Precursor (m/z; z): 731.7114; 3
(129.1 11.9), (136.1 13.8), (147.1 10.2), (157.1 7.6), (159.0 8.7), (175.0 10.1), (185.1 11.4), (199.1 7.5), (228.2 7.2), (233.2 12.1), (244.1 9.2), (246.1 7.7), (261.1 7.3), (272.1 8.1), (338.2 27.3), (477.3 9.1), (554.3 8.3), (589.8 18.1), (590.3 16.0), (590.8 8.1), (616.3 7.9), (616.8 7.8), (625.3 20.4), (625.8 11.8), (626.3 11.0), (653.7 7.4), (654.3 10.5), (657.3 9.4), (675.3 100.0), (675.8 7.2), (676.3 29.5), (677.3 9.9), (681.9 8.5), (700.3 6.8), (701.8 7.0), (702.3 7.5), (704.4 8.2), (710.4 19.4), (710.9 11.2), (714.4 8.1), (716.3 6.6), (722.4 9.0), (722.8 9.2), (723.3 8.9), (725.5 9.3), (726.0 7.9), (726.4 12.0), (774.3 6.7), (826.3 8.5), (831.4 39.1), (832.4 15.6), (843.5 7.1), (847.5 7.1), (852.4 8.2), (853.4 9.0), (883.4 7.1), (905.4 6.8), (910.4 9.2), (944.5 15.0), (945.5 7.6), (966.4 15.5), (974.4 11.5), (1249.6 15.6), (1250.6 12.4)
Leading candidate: C(cam)LNGLRETYAALGVPTGSASR
Estimated probability: 99%
Formula: C92H153N29O31S
Precursor error: +5.3 ppm
Share of listed intensity explained: 52%
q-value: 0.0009
Interpreted peaks: 136.1 Y immonium; 157.1 y1-18; 175.0 y1; 244.1 y2-18; 246.1 a2; 338.2 y7(2+); 477.3 y5; 554.3 b9(2+); 589.8 b10(2+); 625.3 y13(2+) or b11(2+); 657.3 y7-18; 675.3 y7; 675.8 y14(2+); 681.9 b12(2+); 710.4 b13(2+); 714.4 b6; 726.0 prec-18(3+); 774.3 y8; 826.3 b7-17; 831.4 y9; 832.4 y9+i; 843.5 b7; 944.5 b8 or y10; 966.4 b19(2+); 1249.6 b11 or y13

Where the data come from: Surface-seawater microbial communities were sampled at five major sites along a tropical Pacific transect running from iron-limited to nitrogen-limited waters, alongside nutrient-addition bioassays and fluorescence measurements. The metaproteomes, focused on Prochlorococcus nutrient-stress and photosystem proteins, were compared across the iron-to-nitrogen limitation transition. The proteins underwent trypsin digestion. Mass spectrometer: Orbitrap Fusion. Fragmentation method: HCD. Fragments were measured at unit resolution, so match them within 0.5 m/z.